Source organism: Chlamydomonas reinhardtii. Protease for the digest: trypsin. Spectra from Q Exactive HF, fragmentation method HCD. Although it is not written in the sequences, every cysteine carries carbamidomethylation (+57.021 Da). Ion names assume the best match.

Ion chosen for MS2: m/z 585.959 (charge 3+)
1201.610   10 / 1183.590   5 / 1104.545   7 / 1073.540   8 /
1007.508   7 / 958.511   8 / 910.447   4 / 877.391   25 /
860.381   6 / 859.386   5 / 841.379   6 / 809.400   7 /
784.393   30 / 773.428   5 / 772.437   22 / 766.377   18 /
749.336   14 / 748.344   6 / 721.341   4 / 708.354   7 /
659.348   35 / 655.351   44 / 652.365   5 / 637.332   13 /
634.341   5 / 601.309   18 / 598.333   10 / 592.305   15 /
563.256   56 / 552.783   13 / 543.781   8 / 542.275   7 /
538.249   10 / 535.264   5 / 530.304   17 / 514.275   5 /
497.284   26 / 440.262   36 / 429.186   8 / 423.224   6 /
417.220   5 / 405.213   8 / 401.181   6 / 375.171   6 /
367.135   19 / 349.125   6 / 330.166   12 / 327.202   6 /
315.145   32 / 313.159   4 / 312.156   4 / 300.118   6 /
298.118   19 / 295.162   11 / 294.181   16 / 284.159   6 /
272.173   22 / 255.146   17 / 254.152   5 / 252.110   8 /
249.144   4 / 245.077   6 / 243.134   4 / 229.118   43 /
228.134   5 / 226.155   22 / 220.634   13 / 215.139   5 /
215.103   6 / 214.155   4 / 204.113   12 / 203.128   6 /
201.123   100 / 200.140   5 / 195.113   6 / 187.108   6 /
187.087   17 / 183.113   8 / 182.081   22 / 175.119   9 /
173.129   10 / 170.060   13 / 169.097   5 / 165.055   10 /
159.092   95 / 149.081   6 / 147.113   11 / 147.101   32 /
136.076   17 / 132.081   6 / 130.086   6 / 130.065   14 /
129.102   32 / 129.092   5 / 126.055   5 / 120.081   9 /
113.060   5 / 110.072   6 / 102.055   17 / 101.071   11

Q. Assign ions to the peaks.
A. 159.09 = imm. W | 655.35 = y(7) | 440.26 = y(4) | 315.15 = b(2) | 784.39 = y(8) | 497.28 = y(5) | 272.17 = y(2) | 298.12 = b(2)-NH3 | 766.38 = y(8)-H2O | 255.15 = y(2)-NH3 | 102.06 = imm. E | 220.63 = y(4)++ | 101.07 = imm. Q | 598.33 = y(6) | 175.12 = y(1) | 429.19 = b(3) | 542.28 = b(4) | 841.38 = b(7)-H2O | 859.39 = b(7) | 514.28 = a(4) | 249.14 = y(5)++

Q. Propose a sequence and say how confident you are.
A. WQNITESIEGTGPAPR 99%
Likely co-fragmented peptide: DLTPKPPPTTAVDEFK (3+), giving 147.11 = y(1) | 229.12 = b(2) | 294.18 = y(2) | 330.17 = b(3) | 423.22 = y(3) | 538.25 = y(4) | 652.37 = b(6) | 708.35 = y(6) | 809.40 = y(7) | 910.45 = y(8) | 1007.51 = y(9) | 1201.61 = y(11)